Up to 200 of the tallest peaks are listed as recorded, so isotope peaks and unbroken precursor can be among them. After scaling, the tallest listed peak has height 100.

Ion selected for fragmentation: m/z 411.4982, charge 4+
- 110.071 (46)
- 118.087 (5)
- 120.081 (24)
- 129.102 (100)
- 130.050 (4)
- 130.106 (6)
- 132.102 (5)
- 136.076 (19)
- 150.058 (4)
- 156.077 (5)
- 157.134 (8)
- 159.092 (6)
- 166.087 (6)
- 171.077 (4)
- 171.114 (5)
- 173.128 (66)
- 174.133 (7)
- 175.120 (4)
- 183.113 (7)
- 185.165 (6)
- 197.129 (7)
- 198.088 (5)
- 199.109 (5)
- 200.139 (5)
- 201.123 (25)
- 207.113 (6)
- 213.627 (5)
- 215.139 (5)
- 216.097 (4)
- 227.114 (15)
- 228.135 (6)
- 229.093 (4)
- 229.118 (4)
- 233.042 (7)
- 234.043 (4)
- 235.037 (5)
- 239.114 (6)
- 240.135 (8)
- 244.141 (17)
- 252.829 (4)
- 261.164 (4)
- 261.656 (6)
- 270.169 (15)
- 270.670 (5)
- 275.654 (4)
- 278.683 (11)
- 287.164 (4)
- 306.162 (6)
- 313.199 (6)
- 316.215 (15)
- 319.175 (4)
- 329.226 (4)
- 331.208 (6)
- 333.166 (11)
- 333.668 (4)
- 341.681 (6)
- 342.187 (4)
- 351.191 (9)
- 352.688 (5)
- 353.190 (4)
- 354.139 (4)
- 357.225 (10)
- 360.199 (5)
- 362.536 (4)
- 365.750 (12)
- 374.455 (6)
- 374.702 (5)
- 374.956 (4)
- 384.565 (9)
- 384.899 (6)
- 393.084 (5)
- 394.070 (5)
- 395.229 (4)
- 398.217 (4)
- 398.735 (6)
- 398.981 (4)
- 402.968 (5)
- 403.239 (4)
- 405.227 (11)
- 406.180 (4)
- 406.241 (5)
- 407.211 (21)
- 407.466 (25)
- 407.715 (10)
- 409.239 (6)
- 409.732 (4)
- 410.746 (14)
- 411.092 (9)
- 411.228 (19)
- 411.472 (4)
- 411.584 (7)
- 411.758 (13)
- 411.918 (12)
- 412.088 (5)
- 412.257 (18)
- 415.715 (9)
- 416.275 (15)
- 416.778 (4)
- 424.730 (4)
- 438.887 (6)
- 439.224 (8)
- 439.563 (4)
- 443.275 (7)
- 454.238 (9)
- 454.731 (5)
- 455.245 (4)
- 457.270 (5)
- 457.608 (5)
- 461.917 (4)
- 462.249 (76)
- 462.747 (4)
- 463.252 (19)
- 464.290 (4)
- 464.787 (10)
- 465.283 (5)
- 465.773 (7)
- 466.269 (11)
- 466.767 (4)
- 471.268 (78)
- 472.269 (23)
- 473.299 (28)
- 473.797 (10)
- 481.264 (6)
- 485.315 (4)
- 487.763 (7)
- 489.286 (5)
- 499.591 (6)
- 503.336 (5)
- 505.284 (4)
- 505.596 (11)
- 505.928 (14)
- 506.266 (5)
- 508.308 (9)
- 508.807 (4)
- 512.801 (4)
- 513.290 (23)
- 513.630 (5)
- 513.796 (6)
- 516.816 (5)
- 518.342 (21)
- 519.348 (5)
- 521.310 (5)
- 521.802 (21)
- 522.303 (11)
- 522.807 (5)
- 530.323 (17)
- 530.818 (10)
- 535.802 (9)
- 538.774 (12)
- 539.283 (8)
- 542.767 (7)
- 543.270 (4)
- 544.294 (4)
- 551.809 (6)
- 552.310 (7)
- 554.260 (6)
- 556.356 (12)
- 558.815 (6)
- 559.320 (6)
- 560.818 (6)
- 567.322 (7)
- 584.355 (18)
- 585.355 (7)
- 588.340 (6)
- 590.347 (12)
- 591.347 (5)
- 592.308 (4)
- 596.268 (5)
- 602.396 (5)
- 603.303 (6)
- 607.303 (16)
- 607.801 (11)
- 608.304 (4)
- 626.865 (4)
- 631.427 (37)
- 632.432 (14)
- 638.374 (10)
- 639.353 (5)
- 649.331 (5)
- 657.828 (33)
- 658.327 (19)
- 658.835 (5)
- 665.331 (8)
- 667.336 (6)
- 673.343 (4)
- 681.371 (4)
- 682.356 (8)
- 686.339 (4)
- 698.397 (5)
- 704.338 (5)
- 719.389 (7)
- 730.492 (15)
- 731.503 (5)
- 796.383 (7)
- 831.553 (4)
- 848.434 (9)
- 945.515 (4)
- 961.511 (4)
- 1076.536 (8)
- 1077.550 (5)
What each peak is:
- 129.102: y1-H2O
- 130.106: y1-H2O isotope
- 227.114: b2-NH3
- 244.141: b2
- 316.215: y5++
- 329.226: a3
- 357.225: b3
- 365.750: y6++
- 416.275: y7++
- 416.778: y7++ isotope
- 443.275: a4
- 454.238: b4-NH3
- 455.245: b4-NH3 isotope
- 464.290: y8-H2O++
- 464.787: y8-NH3++
- 471.268: b4
- 472.269: b4 isotope
- 473.299: y8++
- 473.797: y8++ isotope
- 518.342: y4
- 519.348: y4 isotope
- 521.310: y9-H2O++
- 521.802: y9-NH3++
- 522.303: y9-NH3++ isotope
- 522.807: y9-NH3++ 2nd isotope
- 530.323: y9++
- 556.356: a5
- 567.322: b5-NH3
- 584.355: b5
- 585.355: b5 isotope
- 631.427: y5
- 632.432: y5 isotope
- 681.371: b6-NH3
- 698.397: b6
- 730.492: y6
- 831.553: y7
Proposed peptide: SRLNLNNTVLSKRK, 0.99
Elemental formula: C69H127N25O21
Theoretical neutral mass: 1641.9638 Da
Error: -0.1 ppm
Intensity explained: 30%
Bond coverage: 9 of 13
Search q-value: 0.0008
From protein: Bifunctional glutamate/proline--tRNA ligase (EPRS1, P07814)
Position in protein: 424-437
Organism: Homo sapiens
Probable second peptide in the scan: KSITHDIEEKGVRM (4+), giving y1 150.058, y2 306.162, y3 405.227, y4 462.249, y5 590.347, b6 682.356, y6 719.389, y7 848.434, y8 961.511, y9 1076.536

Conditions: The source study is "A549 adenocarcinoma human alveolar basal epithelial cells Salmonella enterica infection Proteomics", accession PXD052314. The study covers Escherichia coli and Homo sapiens. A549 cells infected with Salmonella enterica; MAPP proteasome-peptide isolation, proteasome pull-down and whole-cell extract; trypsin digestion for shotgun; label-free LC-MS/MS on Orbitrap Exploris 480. Sample details: strain: A549; material: cells. Peptides analyzed as is, no protease digest. Acquisition: HCD on Orbitrap Exploris 480.